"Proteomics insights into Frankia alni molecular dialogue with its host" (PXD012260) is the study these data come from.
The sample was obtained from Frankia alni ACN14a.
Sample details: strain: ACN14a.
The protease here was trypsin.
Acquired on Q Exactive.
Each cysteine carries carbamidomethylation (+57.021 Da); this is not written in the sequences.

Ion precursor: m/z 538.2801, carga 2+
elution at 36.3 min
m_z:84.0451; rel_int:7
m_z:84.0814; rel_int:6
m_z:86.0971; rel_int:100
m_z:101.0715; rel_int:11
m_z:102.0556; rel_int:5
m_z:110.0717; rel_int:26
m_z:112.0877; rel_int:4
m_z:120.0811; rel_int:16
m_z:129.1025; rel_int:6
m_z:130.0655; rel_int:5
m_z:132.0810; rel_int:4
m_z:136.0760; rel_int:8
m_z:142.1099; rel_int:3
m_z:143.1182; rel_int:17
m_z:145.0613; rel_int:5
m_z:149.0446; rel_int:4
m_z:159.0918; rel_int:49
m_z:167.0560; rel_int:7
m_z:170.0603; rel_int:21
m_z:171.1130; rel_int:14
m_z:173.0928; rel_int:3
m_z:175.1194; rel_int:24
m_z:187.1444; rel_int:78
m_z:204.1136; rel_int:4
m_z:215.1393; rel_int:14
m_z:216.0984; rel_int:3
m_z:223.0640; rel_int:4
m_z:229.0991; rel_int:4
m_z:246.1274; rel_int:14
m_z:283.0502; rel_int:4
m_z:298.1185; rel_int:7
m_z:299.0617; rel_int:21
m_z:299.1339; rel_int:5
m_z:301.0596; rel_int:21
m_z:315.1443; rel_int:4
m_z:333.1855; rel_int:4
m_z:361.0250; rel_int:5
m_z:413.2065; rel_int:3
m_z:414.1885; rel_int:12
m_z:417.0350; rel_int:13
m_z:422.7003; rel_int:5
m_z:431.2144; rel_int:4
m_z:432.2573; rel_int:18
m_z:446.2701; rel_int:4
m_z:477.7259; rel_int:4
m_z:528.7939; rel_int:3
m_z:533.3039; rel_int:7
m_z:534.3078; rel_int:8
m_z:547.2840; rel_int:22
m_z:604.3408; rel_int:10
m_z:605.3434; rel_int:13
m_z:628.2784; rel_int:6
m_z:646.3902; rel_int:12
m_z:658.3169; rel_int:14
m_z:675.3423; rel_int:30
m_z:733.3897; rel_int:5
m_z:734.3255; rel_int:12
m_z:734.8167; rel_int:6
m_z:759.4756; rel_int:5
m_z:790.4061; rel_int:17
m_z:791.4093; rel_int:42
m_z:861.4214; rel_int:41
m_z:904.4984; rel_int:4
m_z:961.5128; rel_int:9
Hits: {"TLWQDGTVR": 0.99}
Formula: C47H74N14O15 | Calculated mass: 1074.5458 Da | Error: -0.1 ppm | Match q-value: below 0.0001 | Organism: Frankia alni | Neutral mass: 1074.546 Da
Peak annotations: imm(Q-NH3) 84.0451, imm(L/I) 86.0971, imm(Q) 101.0715, imm(R-NH3) 112.0877, imm(W) 159.0918, y_1 175.1194, a_2 187.1444, b_2 215.1393, WQ internal 315.1443, y_7-NH3²⁺ 422.7003, y_7²⁺ 431.2144, y_4 432.2573, y_5 547.2840, y_6-NH3 658.3169, y_6 675.3423, y_7 861.4214